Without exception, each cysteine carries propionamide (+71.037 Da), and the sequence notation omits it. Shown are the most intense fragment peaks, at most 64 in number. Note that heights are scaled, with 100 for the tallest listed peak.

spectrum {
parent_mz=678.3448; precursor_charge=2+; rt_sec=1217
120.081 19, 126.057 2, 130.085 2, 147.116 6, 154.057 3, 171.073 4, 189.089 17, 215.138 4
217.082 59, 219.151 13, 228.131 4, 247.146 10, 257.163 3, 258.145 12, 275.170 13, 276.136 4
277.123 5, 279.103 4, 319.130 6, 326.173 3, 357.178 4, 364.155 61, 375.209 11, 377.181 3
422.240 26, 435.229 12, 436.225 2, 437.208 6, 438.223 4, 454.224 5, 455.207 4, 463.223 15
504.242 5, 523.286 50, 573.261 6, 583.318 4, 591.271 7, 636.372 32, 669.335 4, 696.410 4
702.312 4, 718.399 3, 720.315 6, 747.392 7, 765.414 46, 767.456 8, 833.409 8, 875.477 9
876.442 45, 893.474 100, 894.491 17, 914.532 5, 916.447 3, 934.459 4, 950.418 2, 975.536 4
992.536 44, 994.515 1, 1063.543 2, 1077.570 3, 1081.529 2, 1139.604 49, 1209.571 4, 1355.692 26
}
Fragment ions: 147.116 [y1+], 275.170 [y2+], 422.240 [y3+], 523.286 [y4+], 636.372 [y5+], 765.414 [y6+], 893.474 [y7+], 992.536 [y8+], 1139.604 [y9+], 217.082 [b2+], 364.155 [b3+], 463.223 [b4+], 591.271 [b5+], 720.315 [b6+], 833.409 [b7+], 934.459 [b8+], 1081.529 [b9+], 1209.571 [b10+], 130.085 [y1-NH3+], 257.163 [y2-H2O+], 258.145 [y2-NH3+], 747.392 [y6-H2O+], 875.477 [y7-H2O+], 876.442 [y7-NH3+], 573.261 [b5-H2O+], 702.312 [b6-H2O+], 916.447 [b8-H2O+], 189.089 [a2+], 669.335 [prec-H2O++], 1355.692 [prec+], 215.138 [int(IT)], 219.151 [int(FV-CO)], 247.146 [int(FV)], 276.136 [int(FQ)], 357.178 [int(VQE)], 377.181 [int(TFQ)], 504.242 [int(EFVQ)], 120.081 [imm(F)]
Proposed sequence: SEFVQEITFQK
Posterior probability: 0.99
Runners-up: none in contention
Mods: none; Molecular formula: C62H94N14O20; Theoretical neutral mass: 1354.6769 Da; Observed mass: 1354.675 Da

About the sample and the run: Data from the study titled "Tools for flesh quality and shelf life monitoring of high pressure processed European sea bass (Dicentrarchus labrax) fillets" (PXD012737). Material from Dicentrarchus labrax was analysed. Experimental condition: run type: pooled QC. Proteins were subjected to digestion with trypsin. Mass spectrometer used: TripleTOF 5600.